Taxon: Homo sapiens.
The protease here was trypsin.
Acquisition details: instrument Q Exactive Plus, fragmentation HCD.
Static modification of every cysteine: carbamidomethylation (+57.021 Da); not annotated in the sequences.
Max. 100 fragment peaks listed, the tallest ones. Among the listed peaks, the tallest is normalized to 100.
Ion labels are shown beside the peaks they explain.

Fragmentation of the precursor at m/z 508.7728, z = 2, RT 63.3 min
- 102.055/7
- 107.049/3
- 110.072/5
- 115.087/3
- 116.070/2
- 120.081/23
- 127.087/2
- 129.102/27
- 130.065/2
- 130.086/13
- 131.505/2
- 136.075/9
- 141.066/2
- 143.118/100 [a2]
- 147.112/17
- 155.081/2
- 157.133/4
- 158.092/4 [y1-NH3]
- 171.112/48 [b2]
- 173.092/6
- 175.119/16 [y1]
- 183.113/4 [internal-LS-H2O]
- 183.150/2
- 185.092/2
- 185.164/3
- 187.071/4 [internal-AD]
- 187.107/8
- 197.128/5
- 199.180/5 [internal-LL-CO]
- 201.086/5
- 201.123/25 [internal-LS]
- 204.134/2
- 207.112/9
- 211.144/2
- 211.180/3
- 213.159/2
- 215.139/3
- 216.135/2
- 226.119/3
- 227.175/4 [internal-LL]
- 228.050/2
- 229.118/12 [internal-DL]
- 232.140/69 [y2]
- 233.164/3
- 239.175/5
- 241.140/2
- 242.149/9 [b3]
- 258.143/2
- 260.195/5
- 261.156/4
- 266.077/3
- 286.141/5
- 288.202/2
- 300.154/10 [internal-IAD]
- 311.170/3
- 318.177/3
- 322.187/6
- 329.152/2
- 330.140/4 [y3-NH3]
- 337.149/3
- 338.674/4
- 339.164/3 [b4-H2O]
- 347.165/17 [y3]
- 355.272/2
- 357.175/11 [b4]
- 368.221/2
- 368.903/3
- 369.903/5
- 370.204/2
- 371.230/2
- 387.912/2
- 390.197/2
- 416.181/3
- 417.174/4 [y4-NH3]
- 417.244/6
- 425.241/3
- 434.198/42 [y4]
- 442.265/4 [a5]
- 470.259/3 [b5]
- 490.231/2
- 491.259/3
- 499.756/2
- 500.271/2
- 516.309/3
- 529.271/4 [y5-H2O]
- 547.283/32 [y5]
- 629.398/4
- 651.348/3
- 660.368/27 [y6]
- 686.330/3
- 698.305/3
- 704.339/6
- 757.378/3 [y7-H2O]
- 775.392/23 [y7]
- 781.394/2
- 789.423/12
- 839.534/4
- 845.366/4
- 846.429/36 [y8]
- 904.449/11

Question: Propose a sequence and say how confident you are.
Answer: GIADLLSN(+0.98)GR
Confidence: 99%
Other contenders: -

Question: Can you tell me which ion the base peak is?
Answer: mz=143.118; ion=a2; description=the first 2 residues (GI), charge 1+, minus CO

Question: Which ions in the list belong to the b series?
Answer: b2, b3, b4 and b5.